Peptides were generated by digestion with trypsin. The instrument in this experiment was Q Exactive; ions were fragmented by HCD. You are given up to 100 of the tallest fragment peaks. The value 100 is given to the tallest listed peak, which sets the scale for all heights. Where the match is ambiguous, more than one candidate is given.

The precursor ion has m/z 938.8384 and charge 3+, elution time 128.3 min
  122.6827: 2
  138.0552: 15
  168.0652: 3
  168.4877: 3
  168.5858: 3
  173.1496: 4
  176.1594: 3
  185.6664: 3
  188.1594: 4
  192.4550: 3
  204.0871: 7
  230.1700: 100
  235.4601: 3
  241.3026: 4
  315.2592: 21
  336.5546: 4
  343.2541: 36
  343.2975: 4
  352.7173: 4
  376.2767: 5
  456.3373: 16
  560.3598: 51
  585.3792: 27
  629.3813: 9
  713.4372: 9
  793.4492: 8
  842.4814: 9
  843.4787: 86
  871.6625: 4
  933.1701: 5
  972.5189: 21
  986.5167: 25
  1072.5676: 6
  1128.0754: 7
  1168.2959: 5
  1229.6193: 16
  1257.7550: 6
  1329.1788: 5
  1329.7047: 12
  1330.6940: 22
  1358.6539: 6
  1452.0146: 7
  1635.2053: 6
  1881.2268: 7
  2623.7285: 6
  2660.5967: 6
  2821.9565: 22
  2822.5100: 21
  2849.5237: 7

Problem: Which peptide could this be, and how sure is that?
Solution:
* [+229.1629]-ILEQEEEEEQAGK[+229.1629]PGEPSK[+229.1629], probability 99%

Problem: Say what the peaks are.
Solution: y1 (376.2767); y3 (560.3598); y6 (843.4787); y8 (1257.7550); y8^2 (629.3813); y11^2 (793.4492); b1 (343.2541); b2 (456.3373); b3 (585.3792); b4 (713.4372); b5 (842.4814); b8 (1229.6193); b9 (1358.6539); b13^2 (986.5167); b16^2 (1128.0754); a1 (315.2592); parent-NH3^3 (933.1701); whole tag (230.1700)

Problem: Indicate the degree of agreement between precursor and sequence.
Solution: Referenced to the computed m/z of 938.8374, the error is +1.1 ppm.